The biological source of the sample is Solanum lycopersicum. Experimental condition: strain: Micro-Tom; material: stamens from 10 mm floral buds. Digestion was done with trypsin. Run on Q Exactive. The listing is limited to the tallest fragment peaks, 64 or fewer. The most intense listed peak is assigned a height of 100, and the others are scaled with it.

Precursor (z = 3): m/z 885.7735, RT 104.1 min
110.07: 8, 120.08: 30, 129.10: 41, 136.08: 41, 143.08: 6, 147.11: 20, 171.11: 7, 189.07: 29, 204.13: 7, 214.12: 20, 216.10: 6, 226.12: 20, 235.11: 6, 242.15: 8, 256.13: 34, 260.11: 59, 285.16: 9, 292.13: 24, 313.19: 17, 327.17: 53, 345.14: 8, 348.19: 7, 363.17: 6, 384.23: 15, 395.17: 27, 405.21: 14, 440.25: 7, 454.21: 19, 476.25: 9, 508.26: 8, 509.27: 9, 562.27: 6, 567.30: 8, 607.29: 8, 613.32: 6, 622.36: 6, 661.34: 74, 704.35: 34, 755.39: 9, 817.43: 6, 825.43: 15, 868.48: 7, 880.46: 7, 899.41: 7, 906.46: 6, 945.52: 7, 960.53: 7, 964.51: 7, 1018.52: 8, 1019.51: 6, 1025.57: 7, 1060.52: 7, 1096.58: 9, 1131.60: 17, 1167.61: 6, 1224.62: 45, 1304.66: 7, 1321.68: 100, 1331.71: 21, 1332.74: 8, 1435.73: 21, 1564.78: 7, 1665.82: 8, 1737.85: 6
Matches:
* MGAYLAVAAAATENPPYFIHLC(cam)FK, probability 0.99
Modifications: carbamidomethylation on C22
Formula: C124H183N29O32S2
Error: -1.5 ppm
Explained intensity: 65%
Backbone bonds with an ion: 13 of 23
Fragment annotation: 147.11 -> y1, 454.21 -> y3, 567.30 -> y4, 704.35 -> y5, 817.43 -> y6, 964.51 -> y7, 1224.62 -> y9, 1321.68 -> y10, 661.34 -> y10²⁺, 1435.73 -> y11, 1665.82 -> y13, 189.07 -> b2, 260.11 -> b3, 607.29 -> b6, 129.10 -> y1-H2O, 1304.66 -> y10-NH3, 143.08 -> AA internal, 171.11 -> AV internal, 214.12 -> AAA internal, 235.11 -> AY internal, 242.15 -> AVA internal, 285.16 -> AAAA internal, 292.13 -> GAY internal, 313.19 -> AVAA internal, 345.14 -> TEN internal, 348.19 -> AYL internal, 405.21 -> GAYL internal, 755.39 -> PPYFIH internal, 110.07 -> imm(H), 120.08 -> imm(F), 136.08 -> imm(Y)